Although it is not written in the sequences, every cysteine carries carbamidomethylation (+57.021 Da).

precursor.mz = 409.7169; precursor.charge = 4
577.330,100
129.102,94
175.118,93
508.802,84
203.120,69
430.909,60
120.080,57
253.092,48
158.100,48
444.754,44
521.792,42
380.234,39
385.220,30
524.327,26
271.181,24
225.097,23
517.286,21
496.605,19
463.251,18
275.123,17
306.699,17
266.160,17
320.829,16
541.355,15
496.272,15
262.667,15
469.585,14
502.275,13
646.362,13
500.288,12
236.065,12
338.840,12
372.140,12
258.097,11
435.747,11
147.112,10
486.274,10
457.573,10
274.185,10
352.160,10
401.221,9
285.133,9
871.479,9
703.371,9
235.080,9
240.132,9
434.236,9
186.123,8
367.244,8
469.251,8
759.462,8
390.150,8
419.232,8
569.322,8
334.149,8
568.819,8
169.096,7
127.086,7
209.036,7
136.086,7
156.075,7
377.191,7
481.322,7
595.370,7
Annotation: 175.118 [y1] | 541.355 [y4] | 271.181 [y4^2] | 306.699 [y5^2] | 759.462 [y6] | 380.234 [y6^2] | 444.754 [y7^2] | 508.802 [y8^2] | 577.330 [y9^2] | 385.220 [y9^3] | 430.909 [y10^3] | 703.371 [y11^2] | 469.251 [y11^3] | 502.275 [y12^3] | 524.327 [y4-NH3] | 262.667 [y4-NH3^2] | 595.370 [y5-NH3] | 871.479 [y7-NH3] | 435.747 [y7-H2O^2] | 500.288 [y8-NH3^2] | 568.819 [y9-NH3^2] | 203.120 [a2] | 169.096 [int(AP)] | 225.097 [int(DH-CO)] | 253.092 [int(DH)] | 266.160 [int(HK)] | 275.123 [int(HH)] | 352.160 [int(VDH)] | 367.244 [int(PLR)] | 390.150 [int(DHH)] | 120.080 [imm(F)] | 469.585 [y11^3 M+1] | 569.322 [y9-NH3^2 M+1]
Potential peptides:
#1 MVDHHKEFAPLRR [0.99]
PTMs: none
Formula: C72H114N24O18S
Mass error: -4.8 ppm
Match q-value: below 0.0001
Order taken from the database: P10-R12

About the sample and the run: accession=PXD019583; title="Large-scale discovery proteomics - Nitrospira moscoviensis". Organism: Nitrospira moscoviensis. Conditions of this sample: run type: fraction series; strain: M-1; genome: NZ_CP011801.1; material: cells; medium: NOB mineral salts medium with nitrite; setting: membrane bioreactor, steady state; extract: soluble protein fraction, high pH reversed-phase fractionated; fraction: high pH fraction 6. The enzyme used for digestion was trypsin. The data come from Q Exactive.